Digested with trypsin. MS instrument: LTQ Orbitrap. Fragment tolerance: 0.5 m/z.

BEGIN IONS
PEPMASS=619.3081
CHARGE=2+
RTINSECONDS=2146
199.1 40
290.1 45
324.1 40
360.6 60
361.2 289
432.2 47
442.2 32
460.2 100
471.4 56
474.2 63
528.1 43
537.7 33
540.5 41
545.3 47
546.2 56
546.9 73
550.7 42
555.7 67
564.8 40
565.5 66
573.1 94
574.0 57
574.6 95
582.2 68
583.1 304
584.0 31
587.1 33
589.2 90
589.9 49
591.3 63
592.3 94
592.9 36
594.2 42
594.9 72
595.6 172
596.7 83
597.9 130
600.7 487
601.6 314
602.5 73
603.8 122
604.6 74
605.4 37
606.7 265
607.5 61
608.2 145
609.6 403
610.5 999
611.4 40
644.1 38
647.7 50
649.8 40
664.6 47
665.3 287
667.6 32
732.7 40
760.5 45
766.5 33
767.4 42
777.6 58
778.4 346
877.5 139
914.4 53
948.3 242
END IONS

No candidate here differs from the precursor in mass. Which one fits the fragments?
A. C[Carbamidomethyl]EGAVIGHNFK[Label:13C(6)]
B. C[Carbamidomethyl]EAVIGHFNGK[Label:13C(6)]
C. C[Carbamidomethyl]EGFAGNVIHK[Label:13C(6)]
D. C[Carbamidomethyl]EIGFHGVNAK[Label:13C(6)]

C[Carbamidomethyl]EAVIGHFNGK[Label:13C(6)] (B). Ion types: b and y; matched: 4 for A, 13 for B, 3 for C and 5 for D.

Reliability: secure, 99%
Peaks accounted for:
m/z 324.1: y3
m/z 471.4: y4
m/z 608.2: y5
m/z 665.3: y6
m/z 778.4: y7
m/z 877.5: y8
m/z 948.3: y9
m/z 290.1: b2
m/z 361.2: b3
m/z 460.2: b4
m/z 573.1: b5
m/z 767.4: b7
m/z 914.4: b8
m/z 591.3: y5-NH3
m/z 442.2: b4-H2O
m/z 432.2: a4
m/z 610.5: precursor-H2O++